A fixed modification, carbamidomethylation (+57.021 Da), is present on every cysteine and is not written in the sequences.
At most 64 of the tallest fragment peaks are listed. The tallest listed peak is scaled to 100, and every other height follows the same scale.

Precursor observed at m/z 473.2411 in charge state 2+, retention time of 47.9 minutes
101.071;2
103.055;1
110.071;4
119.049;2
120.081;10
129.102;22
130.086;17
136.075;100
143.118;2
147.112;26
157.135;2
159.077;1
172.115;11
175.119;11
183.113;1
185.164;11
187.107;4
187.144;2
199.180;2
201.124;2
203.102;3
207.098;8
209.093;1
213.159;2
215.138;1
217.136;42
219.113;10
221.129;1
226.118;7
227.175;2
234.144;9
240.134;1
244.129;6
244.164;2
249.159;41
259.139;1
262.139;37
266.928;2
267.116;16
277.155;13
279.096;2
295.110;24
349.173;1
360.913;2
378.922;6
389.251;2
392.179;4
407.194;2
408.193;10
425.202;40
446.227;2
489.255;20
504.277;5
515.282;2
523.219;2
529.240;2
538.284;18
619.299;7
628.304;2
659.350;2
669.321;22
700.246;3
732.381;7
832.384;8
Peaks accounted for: 147.112 -> y1 | 262.139 -> y2 | 425.202 -> y3 | 538.284 -> y4 | 669.321 -> y5 | 832.384 -> y6 | 277.155 -> b2 | 408.193 -> b3 | 129.102 -> y1-H2O | 130.086 -> y1-NH3 | 244.129 -> y2-H2O | 407.194 -> y3-H2O | 259.139 -> b2-H2O | 249.159 -> a2 | 267.116 -> internal-YM-CO | 279.096 -> internal-YD | 295.110 -> internal-YM | 392.179 -> internal-LYD | 523.219 -> internal-MLYD | 136.075 -> imm. Y
Match: IYMLYDK - 99%
Modified residues: none | Calculated monoisotopic mass: 944.4677 Da | Precursor error: -0.1 ppm | Source protein: Ig-like domain-containing protein (HMPREF9195_00071, A0AA87TFY7) | Neutral mass: 944.468 Da

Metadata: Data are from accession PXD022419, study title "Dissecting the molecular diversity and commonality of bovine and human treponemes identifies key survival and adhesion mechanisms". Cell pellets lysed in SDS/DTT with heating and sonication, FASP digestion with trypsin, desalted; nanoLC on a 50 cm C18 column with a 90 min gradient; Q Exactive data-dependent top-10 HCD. Protease used: trypsin. Acquisition instrument: Q Exactive.